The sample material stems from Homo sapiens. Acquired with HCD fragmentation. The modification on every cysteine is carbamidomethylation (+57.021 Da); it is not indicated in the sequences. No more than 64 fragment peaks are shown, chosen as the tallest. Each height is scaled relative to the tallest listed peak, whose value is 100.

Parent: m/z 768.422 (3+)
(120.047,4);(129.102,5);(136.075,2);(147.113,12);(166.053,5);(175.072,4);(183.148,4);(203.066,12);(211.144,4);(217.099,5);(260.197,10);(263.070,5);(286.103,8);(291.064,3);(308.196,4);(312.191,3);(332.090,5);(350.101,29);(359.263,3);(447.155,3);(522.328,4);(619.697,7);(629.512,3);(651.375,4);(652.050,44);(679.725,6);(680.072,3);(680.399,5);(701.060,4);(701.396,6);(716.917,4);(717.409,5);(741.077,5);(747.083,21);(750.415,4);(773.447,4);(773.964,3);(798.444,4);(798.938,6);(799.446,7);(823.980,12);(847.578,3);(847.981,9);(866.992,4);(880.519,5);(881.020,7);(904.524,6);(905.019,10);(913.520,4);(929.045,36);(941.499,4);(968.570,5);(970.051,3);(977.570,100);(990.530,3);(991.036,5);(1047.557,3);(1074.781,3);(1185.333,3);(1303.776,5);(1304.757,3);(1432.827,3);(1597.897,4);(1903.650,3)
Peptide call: SDM(ox)PPLTLEGIQDRVLYVLK (strong, 90%)
Modifications: oxidation on M3
Explained intensity: 73%
Bonds covered: 12 of 19
Protein: Acyl carrier protein, mitochondrial (NDUFAB1, O14561)
Location: 69-88
Organism: Homo sapiens
Precursor neutral mass: 2302.244 Da
Fragment matches:
(120.047,4) unknown;(129.102,5) y_1-H2O;(136.075,2) Y immonium;(147.113,12) y_1;(166.053,5) unknown;(175.072,4) a_2;(183.148,4) int PL-CO;(203.066,12) b_2;(211.144,4) int PL;(217.099,5) unknown;(260.197,10) y_2;(263.070,5) int DM(ox);(286.103,8) b_3-CH4SO;(291.064,3) unknown;(308.196,4) int PPL;(312.191,3) int PLT;(332.090,5) b_3-H2O;(350.101,29) b_3;(359.263,3) y_3;(447.155,3) b_4;(522.328,4) y_4;(619.697,7) unknown;(629.512,3) unknown;(651.375,4) int PPLTLE;(652.050,44) y_17^3;(679.725,6) unknown;(680.072,3) unknown;(680.399,5) unknown;(701.060,4) y_18^3;(701.396,6) y_18^3+i;(716.917,4) y_12^2;(717.409,5) unknown;(741.077,5) unknown;(747.083,21) p-CH4SO^3;(750.415,4) unknown;(773.447,4) y_13^2;(773.964,3) unknown;(798.444,4) unknown;(798.938,6) unknown;(799.446,7) unknown;(823.980,12) y_14^2;(847.578,3) unknown;(847.981,9) unknown;(866.992,4) unknown;(880.519,5) y_15^2;(881.020,7) y_15^2+i;(904.524,6) unknown;(905.019,10) unknown;(913.520,4) unknown;(929.045,36) y_16^2;(941.499,4) unknown;(968.570,5) y_17-H2O^2;(970.051,3) unknown;(977.570,100) y_17^2;(990.530,3) unknown;(991.036,5) unknown;(1047.557,3) unknown;(1074.781,3) unknown;(1185.333,3) unknown;(1303.776,5) y_11;(1304.757,3) unknown;(1432.827,3) y_12;(1597.897,4) unknown;(1903.650,3) unknown